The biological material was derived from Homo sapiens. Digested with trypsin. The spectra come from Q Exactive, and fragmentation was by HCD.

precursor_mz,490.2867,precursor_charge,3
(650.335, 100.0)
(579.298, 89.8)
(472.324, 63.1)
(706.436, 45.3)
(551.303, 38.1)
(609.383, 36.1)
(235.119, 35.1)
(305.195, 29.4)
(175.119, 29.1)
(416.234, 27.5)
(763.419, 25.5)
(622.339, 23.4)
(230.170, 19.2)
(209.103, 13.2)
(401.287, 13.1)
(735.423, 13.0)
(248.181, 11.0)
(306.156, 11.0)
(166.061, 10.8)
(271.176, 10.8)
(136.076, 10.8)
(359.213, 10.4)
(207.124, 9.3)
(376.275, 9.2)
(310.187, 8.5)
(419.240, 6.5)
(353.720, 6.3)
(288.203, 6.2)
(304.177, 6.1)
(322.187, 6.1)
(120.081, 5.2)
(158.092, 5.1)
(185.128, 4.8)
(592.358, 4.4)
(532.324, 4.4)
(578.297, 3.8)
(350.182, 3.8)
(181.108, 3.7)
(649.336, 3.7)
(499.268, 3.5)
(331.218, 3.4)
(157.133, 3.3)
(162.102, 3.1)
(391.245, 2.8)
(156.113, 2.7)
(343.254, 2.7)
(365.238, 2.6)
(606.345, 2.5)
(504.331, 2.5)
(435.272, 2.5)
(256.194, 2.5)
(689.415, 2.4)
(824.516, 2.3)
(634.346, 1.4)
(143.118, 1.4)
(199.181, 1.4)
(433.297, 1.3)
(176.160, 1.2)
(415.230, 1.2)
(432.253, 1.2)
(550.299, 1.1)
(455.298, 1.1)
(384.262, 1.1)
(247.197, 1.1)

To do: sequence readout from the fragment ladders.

The precursor m/z of 490.2867 at charge 3+ translates to a neutral mass of 1467.838 Da.

y series, C-terminal residue first, counted from water plus a proton (19.018):
y1 175.119: +156.101 = R
y2 288.203: +113.084 = L/I
y3 401.287: +113.084 = L/I
y4 472.324: +71.037 = A
y5 609.383: +137.059 = H
y6 706.436: +97.053 = P
The gap from the last y ion to the whole peptide (MH+) is 762.41, which corresponds to residues left unassigned

Start at 1.007 (a proton) and follow the b series from the N-terminus:
b1 359.213: +358.206 = E with the terminal +229.16
b2 416.234: +57.021 = G
b3 579.298: +163.064 = Y
b4 650.335: +71.037 = A
b5 763.419: +113.084 = L/I

Peptide matched to the spectrum: [+229.1629]-EGYALPHAILR, computed mass 1467.840 Da. Telling L from I takes more than these masses.

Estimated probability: 0.99
Peak assignments:
- 136.08: Imm-Y
- 157.13: internal AL-CO
- 158.09: y1-NH3
- 175.12: y1
- 181.11: internal HA-CO
- 185.13: internal AL
- 207.12: internal PH-CO
- 209.10: internal HA
- 230.17: cleaved tag
- 235.12: internal PH
- 271.18: y2-NH3
- 288.20: y2
- 305.20: y5++
- 306.16: internal PHA
- 322.19: internal HAI
- 331.22: a1
- 353.72: y6++
- 359.21: b1
- 384.26: y3-NH3
- 401.29: y3
- 416.23: b2
- 419.24: internal ALPH
- 435.27: internal HAIL
- 455.30: y4-NH3
- 472.32: y4
- 499.27: b7++
- 532.32: internal PHAIL
- 551.30: a3
- 579.30: b3
- 592.36: y5-NH3
- 609.38: y5
- 622.34: a4
- 650.34: b4
- 689.42: y6-NH3
- 706.44: y6
- 735.42: a5
- 763.42: b5